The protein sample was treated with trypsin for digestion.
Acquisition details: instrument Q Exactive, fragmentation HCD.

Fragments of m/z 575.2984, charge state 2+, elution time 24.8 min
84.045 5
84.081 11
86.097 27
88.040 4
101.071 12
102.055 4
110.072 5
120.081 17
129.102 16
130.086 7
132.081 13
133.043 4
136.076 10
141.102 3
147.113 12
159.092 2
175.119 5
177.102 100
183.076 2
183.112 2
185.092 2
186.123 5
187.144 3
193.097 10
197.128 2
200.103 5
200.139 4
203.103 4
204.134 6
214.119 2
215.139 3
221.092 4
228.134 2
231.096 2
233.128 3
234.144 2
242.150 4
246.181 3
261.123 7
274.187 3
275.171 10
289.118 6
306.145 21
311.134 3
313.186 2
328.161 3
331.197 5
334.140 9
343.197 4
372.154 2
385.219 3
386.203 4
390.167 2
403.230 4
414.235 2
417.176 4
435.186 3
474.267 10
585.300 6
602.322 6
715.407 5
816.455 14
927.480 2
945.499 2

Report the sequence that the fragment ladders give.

For the precursor at m/z 575.2984 in charge state 2+, the neutral mass is 1148.582 Da.

Series: y; read from: C-terminus; start: water plus a proton (19.018):
y1 147.113: +128.095 = K
y2 204.134: +57.021 = G
y3 275.171: +71.037 = A
y4 403.230: +128.059 = Q
y5 474.267: +71.037 = A
y6 602.322: +128.055 = Q
y7 715.407: +113.085 = L/I
y8 816.455: +101.048 = T
y9 945.499: +129.044 = E
What is left from the last y ion to MH+: 204.09 = F with the terminal +57.02

b fragments, read from the N-terminus, starting with one proton (1.007):
b2 334.140: +333.133 = perhaps F + W, or M(+15.99) + W (order unknown)
b3 435.186: +101.046 = T

The match is the peptide [Carbamidomethyl]-FETLQAQAGK. Its calculated mass is 1148.583 Da. Note that the steps do not separate L from I.

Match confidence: 85%
Explained peaks:
- y1+, 147.113
- y2+, 204.134
- y3+, 275.171
- y4+, 403.230
- y5+, 474.267
- y6+, 602.322
- y7+, 715.407
- y8+, 816.455
- y9+, 945.499
- b2+, 334.140
- b3+, 435.186
- y1-H2O+, 129.102
- y1-NH3+, 130.086
- y2-H2O+, 186.123
- y4-H2O+, 385.219
- y4-NH3+, 386.203
- y6-NH3+, 585.300
- y9-H2O+, 927.480
- b3-H2O+, 417.176
- a1+, 177.102
- a2+, 306.145
- int. TL-CO, 187.144
- int. TL-H2O, 197.128
- int. QA, 200.103
- int. ET-CO, 203.103
- int. TL, 215.139
- int. ET, 231.096
- int. LQ, 242.150
- int. LQA, 313.186
- int. QAQ, 328.161
- int. TLQ, 343.197
- int. TLQA, 414.235
- E-H2O immonium, 84.045
- K-NH3 immonium, 84.081
- L/I immonium, 86.097
- Q immonium, 101.071
- E immonium, 102.055
- F immonium, 120.081